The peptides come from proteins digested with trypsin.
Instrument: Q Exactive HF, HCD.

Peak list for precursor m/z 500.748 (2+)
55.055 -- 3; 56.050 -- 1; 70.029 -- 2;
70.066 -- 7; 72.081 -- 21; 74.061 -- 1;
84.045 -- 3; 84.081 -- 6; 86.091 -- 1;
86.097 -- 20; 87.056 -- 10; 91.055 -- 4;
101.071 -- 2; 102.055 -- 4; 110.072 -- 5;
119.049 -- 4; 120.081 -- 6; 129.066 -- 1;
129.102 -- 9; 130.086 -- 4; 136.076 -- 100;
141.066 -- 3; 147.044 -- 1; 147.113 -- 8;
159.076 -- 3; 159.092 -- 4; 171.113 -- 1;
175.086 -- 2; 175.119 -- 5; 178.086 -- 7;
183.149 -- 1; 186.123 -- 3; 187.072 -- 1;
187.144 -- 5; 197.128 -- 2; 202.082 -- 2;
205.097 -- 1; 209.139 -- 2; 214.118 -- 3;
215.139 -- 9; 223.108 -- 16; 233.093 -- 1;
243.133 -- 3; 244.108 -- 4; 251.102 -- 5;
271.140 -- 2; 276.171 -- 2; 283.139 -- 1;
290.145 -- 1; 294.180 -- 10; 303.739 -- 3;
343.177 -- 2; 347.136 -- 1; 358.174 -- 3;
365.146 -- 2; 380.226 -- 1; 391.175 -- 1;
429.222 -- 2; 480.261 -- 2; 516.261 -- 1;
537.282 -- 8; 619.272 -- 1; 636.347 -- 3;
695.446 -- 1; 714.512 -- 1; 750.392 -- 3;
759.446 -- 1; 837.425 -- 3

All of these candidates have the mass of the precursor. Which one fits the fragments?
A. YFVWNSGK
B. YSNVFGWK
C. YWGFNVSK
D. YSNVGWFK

D: YSNVGWFK.

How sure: 99%
Ion assignments:
- Y immonium, 136.08
- V immonium, 72.08
- a2, 223.11
- y2, 294.18
- N immonium, 87.06
- y1-H2O, 129.10
- y1, 147.11
- y4, 537.28
- F immonium, 120.08
- K-NH3 immonium, 84.08
- b2, 251.10
- W immonium, 159.09
- int. GW, 244.11
- y1-NH3, 130.09
- int. NV, 214.12
- int. NV-CO, 186.12
- y5, 636.35
- y7, 837.43
- int. SNVG, 358.17
- y6, 750.39
- int. SN, 202.08
- int. NVG, 271.14
- y3, 480.26
- y2-H2O, 276.17
- b3, 365.15
- int. VGW, 343.18
- b3-H2O, 347.14
- b2-H2O, 233.09
- int. GWF, 391.18